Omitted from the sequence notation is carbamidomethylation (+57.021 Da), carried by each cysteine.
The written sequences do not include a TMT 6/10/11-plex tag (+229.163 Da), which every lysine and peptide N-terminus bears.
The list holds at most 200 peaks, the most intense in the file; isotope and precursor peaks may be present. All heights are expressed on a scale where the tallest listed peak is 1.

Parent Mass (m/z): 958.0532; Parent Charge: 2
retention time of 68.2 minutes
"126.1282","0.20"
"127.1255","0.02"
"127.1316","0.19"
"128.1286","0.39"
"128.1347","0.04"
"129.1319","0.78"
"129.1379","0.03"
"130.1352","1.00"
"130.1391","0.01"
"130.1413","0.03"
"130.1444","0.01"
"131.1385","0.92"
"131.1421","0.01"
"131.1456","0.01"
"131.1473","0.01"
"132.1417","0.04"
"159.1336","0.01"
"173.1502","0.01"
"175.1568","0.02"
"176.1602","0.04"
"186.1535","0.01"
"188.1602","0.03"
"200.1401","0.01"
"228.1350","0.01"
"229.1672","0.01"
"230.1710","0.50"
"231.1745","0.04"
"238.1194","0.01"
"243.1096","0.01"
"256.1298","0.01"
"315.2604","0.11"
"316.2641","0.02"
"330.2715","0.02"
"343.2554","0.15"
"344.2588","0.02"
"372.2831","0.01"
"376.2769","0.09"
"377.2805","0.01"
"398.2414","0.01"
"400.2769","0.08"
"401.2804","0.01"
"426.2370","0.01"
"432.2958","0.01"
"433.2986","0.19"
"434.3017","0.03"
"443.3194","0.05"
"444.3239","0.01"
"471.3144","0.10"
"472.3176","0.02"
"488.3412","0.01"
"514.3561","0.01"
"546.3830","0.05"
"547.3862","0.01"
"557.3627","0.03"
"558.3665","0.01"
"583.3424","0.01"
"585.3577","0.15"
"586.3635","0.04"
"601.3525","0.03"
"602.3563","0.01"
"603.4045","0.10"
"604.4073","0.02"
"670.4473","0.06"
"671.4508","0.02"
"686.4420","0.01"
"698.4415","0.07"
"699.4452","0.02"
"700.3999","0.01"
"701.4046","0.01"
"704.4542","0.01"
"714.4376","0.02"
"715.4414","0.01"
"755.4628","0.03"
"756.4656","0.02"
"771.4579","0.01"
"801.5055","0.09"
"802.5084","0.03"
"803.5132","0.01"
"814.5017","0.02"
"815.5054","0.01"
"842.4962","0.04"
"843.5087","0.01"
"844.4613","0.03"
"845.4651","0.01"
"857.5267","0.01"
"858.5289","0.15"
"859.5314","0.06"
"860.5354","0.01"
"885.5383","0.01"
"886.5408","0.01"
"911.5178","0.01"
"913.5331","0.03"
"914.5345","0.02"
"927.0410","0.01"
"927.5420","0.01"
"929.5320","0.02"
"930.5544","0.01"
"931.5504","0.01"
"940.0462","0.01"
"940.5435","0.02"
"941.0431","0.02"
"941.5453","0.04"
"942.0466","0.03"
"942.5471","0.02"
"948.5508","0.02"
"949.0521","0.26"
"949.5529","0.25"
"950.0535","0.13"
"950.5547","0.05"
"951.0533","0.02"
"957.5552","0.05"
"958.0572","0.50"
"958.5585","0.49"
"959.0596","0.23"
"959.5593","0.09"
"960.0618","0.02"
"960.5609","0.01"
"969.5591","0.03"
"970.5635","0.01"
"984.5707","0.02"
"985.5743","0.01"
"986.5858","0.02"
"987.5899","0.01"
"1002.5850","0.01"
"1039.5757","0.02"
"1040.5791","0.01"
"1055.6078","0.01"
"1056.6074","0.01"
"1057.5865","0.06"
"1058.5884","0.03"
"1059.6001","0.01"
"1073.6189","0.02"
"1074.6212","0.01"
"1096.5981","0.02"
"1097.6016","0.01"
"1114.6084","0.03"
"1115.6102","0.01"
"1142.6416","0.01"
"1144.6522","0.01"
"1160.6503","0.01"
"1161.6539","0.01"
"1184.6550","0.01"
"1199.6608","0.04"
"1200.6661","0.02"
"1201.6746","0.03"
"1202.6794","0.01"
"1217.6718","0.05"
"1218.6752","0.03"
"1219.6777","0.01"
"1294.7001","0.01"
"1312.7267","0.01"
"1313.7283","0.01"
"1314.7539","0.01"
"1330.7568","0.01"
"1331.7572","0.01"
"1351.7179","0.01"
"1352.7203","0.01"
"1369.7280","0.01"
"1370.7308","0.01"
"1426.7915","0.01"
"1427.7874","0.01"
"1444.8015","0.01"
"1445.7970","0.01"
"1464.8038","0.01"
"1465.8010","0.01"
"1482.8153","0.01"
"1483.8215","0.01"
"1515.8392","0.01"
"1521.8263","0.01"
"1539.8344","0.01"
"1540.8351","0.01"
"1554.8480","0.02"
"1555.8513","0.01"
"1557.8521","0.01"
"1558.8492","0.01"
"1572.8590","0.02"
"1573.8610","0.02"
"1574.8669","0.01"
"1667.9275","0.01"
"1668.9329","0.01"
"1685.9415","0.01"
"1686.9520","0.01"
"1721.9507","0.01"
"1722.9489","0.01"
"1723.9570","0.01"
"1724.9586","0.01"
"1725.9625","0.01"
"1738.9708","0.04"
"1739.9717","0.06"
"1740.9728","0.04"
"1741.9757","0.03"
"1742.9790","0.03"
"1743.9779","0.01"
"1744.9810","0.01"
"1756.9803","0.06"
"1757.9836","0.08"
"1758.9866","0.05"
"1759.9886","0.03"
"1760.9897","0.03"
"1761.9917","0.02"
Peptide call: none found

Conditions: The biological source of the sample is Synechococcus elongatus PCC 7942 = FACHB-805. Recorded for this sample: strain: PCC 7942; time: dusk; extract: soluble supernatant fraction. Proteolysis was carried out with trypsin. Instrument: Orbitrap Fusion Lumos, HCD.